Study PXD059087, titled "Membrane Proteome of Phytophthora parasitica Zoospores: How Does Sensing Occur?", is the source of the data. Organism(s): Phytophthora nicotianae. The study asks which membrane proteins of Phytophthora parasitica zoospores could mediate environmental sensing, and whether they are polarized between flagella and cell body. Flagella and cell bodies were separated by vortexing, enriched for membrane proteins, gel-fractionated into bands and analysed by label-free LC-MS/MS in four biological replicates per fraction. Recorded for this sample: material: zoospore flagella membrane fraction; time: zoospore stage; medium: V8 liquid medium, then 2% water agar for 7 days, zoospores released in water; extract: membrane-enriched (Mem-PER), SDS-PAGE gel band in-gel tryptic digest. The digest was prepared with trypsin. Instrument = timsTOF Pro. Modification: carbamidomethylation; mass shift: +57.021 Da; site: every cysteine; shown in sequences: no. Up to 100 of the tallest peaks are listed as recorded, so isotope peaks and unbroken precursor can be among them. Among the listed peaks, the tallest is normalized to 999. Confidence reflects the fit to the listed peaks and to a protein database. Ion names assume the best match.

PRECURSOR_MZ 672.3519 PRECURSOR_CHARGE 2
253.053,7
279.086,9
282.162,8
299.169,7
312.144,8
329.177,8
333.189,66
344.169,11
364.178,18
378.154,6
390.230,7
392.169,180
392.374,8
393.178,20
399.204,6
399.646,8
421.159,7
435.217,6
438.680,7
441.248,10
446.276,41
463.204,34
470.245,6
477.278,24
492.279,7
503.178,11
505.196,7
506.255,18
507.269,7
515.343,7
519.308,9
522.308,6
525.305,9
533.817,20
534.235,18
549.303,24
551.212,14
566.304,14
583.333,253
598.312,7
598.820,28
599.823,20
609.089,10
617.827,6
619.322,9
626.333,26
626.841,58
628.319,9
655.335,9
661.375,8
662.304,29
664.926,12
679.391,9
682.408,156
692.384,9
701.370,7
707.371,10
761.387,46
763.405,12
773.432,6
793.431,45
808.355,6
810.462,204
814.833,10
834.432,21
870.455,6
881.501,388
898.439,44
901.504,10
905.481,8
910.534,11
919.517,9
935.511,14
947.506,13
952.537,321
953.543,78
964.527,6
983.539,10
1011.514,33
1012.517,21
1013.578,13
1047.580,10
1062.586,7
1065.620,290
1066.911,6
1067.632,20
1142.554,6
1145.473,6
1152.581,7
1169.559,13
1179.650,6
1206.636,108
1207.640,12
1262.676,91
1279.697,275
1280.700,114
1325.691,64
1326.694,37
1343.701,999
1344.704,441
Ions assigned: y3 +GTR 333.19, y4 +I 446.28, y5 +H 583.33, y6 +V 682.41, y7 +Q 810.46, y8 +A 881.50, y8++ 441.25, y9 +A 952.54, y10 +L 1065.62, b2 +MM(ox) 279.09, b3 +L 392.17, b4 +A 463.20, b5 +A 534.24, b6 +Q 662.30, b8 +VH 898.44, b9 +I 1011.51, b9++ 506.26, y5-NH3 566.30, y7-NH3 793.43, y9-NH3 935.51, y11-NH3++ 598.31, b5-CH4SO 470.25, b8-CH4SO 834.43, a3 364.18, parent 1343.70, y9 iso1 953.54, b9 iso1 1012.52, parent iso1 1344.70
Best match: MM(ox)LAAQVHIGTR, possible, 50%; else M(ox)MLAAQVHIGTR, possible, 45%
Neutral mass: 1342.689 Da